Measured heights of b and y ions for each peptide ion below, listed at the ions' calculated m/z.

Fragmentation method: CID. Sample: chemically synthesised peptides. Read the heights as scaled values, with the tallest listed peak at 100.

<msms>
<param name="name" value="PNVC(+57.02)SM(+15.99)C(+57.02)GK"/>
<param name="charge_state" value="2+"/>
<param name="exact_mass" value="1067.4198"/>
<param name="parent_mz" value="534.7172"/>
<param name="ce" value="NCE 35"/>
<mz>204.134 212.103 299.620 311.171 364.165 379.635 429.169 471.202 486.191 511.200 558.234 598.232 705.269 758.263 857.331 865.300 922.322 971.374</mz>
<intensity>23 65 2 48 24 21 27 66 99 58 11 94 9 100 72 14 10 22</intensity>
<assignment>"y(2)+" "b(2)+" "y(5)++" "b(3)+" "y(3)+" "y(6)++" "y(7)++" "b(4)+" "y(8)++" "y(4)+" "b(5)+" "y(5)+" "b(6)+" "y(6)+" "y(7)+" "b(7)+" "b(8)+" "y(8)+"</assignment>
</msms>

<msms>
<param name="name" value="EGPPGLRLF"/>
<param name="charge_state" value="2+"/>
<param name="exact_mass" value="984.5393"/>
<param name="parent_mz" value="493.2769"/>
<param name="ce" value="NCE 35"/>
<mz>166.086 187.071 274.681 279.170 284.124 351.719 354.195 381.177 400.245 410.737 428.756 435.271 438.198 548.355 551.282 605.377 702.430 707.383 799.482 820.468 856.504</mz>
<intensity>9 1 1 10 1 1 1 1 100 4 2 39 1 12 1 37 26 2 1 3 1</intensity>
<assignment>"y(1)+" "b(2)+" "y(4)++" "y(2)+" "b(3)+" "y(6)++" "b(7)++" "b(4)+" "y(7)++" "b(8)++" "y(8)++" "y(3)+" "b(5)+" "y(4)+" "b(6)+" "y(5)+" "y(6)+" "b(7)+" "y(7)+" "b(8)+" "y(8)+"</assignment>
</msms>

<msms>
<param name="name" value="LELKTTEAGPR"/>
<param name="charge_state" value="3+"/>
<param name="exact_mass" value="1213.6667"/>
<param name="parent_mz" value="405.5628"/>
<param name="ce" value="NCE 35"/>
<mz>136.589 165.100 175.119 200.619 243.134 265.140 272.172 293.184 315.664 329.193 343.708 356.218 366.188 400.230 408.229 430.235 443.748 472.258 484.313 486.777 520.785 529.273 551.299 585.361 630.321 686.408 731.368 815.451 859.463 886.488 943.509</mz>
<intensity>1 1 1 2 22 1 3 1 1 8 1 1 1 8 1 7 3 1 1 100 1 2 14 1 1 1 4 1 1 1 1</intensity>
<assignment>"y(2)++" "y(3)++" "y(1)+" "y(4)++" "b(2)+" "y(5)++" "y(2)+" "b(5)++" "y(6)++" "y(3)+" "b(6)++" "b(3)+" "y(7)++" "y(4)+" "b(7)++" "y(8)++" "b(8)++" "b(9)++" "b(4)+" "y(9)++" "b(10)++" "y(5)+" "y(10)++" "b(5)+" "y(6)+" "b(6)+" "y(7)+" "b(7)+" "y(8)+" "b(8)+" "b(9)+"</assignment>
</msms>

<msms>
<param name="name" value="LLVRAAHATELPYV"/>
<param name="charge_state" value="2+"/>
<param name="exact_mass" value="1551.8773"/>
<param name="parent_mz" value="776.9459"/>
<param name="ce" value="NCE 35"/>
<mz>227.175 281.150 326.244 378.202 381.243 416.761 465.240 467.285 482.345 491.286 500.759 531.806 536.277 553.382 588.348 614.328 620.329 624.419 636.875 663.862 718.406 720.404 721.377 761.478 792.414 832.515 929.473 933.563 1000.510 1062.605 1071.547 1175.690 1227.648 1272.742 1326.716 1435.806</mz>
<intensity>1 3 1 35 1 2 1 3 1 8 1 21 1 1 18 1 1 8 18 2 19 1 2 12 1 12 5 5 1 18 1 100 1 1 1 1</intensity>
<assignment>"b(2)+" "y(2)+" "b(3)+" "y(3)+" "b(7)++" "b(8)++" "y(8)++" "b(9)++" "b(4)+" "y(4)+" "y(9)++" "b(10)++" "y(10)++" "b(5)+" "b(11)++" "y(11)++" "y(5)+" "b(6)+" "b(12)++" "y(12)++" "b(13)++" "y(13)++" "y(6)+" "b(7)+" "y(7)+" "b(8)+" "y(8)+" "b(9)+" "y(9)+" "b(10)+" "y(10)+" "b(11)+" "y(11)+" "b(12)+" "y(12)+" "b(13)+"</assignment>
</msms>

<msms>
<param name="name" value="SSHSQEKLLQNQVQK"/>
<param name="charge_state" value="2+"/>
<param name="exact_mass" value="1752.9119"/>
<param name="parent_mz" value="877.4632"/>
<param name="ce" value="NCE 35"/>
<mz>275.171 312.130 374.240 392.683 399.162 429.246 449.225 502.298 505.767 527.221 569.796 614.356 616.341 626.818 656.263 678.386 690.847 721.902 740.381 744.400 784.358 790.431 804.410 833.947 857.484 897.442 970.568 1010.527 1098.663 1138.585 1227.706 1252.628 1355.764 1380.687 1442.796 1479.755 1579.855 1607.814</mz>
<intensity>9 10 14 1 11 1 1 11 1 14 2 1 47 2 48 2 16 27 26 53 32 100 64 15 72 31 61 71 53 60 31 18 12 18 26 43 1 3</intensity>
<assignment>"y(2)+" "b(3)+" "y(3)+" "b(7)++" "b(4)+" "y(7)++" "b(8)++" "y(4)+" "b(9)++" "b(5)+" "b(10)++" "y(10)++" "y(5)+" "b(11)++" "b(6)+" "y(11)++" "b(12)++" "y(12)++" "b(13)++" "y(6)+" "b(7)+" "y(13)++" "b(14)++" "y(14)++" "y(7)+" "b(8)+" "y(8)+" "b(9)+" "y(9)+" "b(10)+" "y(10)+" "b(11)+" "y(11)+" "b(12)+" "y(12)+" "b(13)+" "y(13)+" "b(14)+"</assignment>
</msms>

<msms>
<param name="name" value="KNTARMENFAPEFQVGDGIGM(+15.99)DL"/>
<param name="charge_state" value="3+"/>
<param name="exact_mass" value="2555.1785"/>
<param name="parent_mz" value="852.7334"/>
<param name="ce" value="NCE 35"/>
<mz>243.145 286.169 344.193 351.689 394.164 415.230 416.211 451.186 473.232 546.766 564.270 571.331 582.285 621.291 702.372 736.318 768.867 793.340 831.414 832.896 882.430 892.408 910.941 945.457 968.455 996.965 1020.467 1053.507 1071.485 1082.018 1155.536 1163.563 1167.535 1213.049 1214.549 1260.615 1296.578 1389.658 1393.630 1464.667 1611.736 1725.779</mz>
<intensity>1 1 1 1 4 1 2 8 6 19 2 2 100 5 6 9 20 41 28 34 56 13 9 6 16 4 11 62 3 12 23 10 8 9 6 2 3 1 46 6 1 2</intensity>
<assignment>"b(2)+" "b(5)++" "b(3)+" "b(6)++" "y(3)+" "b(4)+" "b(7)++" "y(4)+" "b(8)++" "b(9)++" "y(5)+" "b(5)+" "b(10)++" "y(6)+" "b(6)+" "y(7)+" "b(13)++" "y(8)+" "b(7)+" "b(14)++" "b(15)++" "y(9)+" "b(16)++" "b(8)+" "b(17)++" "b(18)++" "y(10)+" "b(19)++" "y(19)++" "b(20)++" "b(21)++" "b(10)+" "y(11)+" "b(22)++" "y(22)++" "b(11)+" "y(12)+" "b(12)+" "y(13)+" "y(14)+" "y(15)+" "y(16)+"</assignment>
</msms>

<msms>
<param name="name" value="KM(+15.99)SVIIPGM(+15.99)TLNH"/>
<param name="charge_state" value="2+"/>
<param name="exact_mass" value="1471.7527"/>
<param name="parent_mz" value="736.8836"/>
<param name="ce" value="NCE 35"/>
<mz>270.120 276.138 363.170 383.204 393.184 393.233 449.726 462.238 484.251 495.262 506.268 545.785 575.322 599.318 631.287 659.349 672.836 688.308 688.406 785.361 785.459 842.480 898.445 989.516 1011.529 1090.563 1110.598 1197.630 1203.648 1317.691 1344.665</mz>
<intensity>2 2 1 1 1 1 1 3 2 1 1 1 9 1 1 1 13 66 66 100 100 1 19 1 14 1 2 6 4 7 5</intensity>
<assignment>"y(2)+" "b(2)+" "b(3)+" "y(3)+" "y(7)++" "b(7)++" "y(8)++" "b(4)+" "y(4)+" "b(9)++" "y(9)++" "b(10)++" "b(5)+" "y(11)++" "y(5)+" "b(12)++" "y(12)++" "y(6)+" "b(6)+" "y(7)+" "b(7)+" "b(8)+" "y(8)+" "b(9)+" "y(9)+" "b(10)+" "y(10)+" "y(11)+" "b(11)+" "b(12)+" "y(12)+"</assignment>
</msms>

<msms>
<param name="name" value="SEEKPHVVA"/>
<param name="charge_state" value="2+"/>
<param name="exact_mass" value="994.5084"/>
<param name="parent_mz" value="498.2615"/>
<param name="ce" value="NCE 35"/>
<mz>189.123 213.129 217.082 288.192 325.703 346.124 354.669 390.224 404.203 425.251 453.738 474.219 522.303 571.272 650.398 708.331 779.441 807.400 906.468 908.484</mz>
<intensity>22 1 25 2 1 9 6 28 67 1 100 2 8 1 7 13 18 31 1 1</intensity>
<assignment>"y(2)+" "y(4)++" "b(2)+" "y(3)+" "y(6)++" "b(3)+" "b(6)++" "y(7)++" "b(7)++" "y(4)+" "b(8)++" "b(4)+" "y(5)+" "b(5)+" "y(6)+" "b(6)+" "y(7)+" "b(7)+" "b(8)+" "y(8)+"</assignment>
</msms>